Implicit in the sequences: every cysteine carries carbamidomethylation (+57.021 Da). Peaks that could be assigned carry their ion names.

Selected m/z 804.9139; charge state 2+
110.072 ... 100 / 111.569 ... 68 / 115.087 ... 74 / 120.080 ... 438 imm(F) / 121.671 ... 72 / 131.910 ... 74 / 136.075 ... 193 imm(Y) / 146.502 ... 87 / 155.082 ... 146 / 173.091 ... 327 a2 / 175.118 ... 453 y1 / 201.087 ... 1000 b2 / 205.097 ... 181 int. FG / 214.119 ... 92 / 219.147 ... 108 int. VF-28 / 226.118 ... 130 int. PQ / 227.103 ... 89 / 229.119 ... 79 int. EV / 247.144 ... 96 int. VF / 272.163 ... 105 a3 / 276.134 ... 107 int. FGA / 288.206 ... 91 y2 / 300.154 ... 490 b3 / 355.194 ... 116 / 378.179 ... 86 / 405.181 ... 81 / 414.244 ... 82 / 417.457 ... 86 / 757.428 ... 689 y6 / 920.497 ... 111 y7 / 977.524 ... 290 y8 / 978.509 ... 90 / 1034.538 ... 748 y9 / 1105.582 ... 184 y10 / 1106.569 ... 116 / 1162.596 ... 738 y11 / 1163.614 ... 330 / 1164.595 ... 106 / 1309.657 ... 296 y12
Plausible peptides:
1. AEVFGAGGYPQMLLR | 99%
Modifications: none; Elemental formula: C73H113N19O20S; Calculated mass: 1607.8130 Da; Matched intensity: 78%; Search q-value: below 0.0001; Protein match: Putative NAD(P)H nitroreductase Rv3131 (Rv3131, P9WIZ7); Organism: Mycobacterium tuberculosis; Measured neutral mass: 1607.813 Da

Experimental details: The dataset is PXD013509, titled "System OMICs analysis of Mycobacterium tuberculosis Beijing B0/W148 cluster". Material from Mycobacterium tuberculosis was analysed. Recorded for this sample: material: cells; medium: Middlebrook 7H9 with OADC; extract: whole-cell lysate, in-gel trypsin digest. The protease used was trypsin. The instrument was Q Exactive.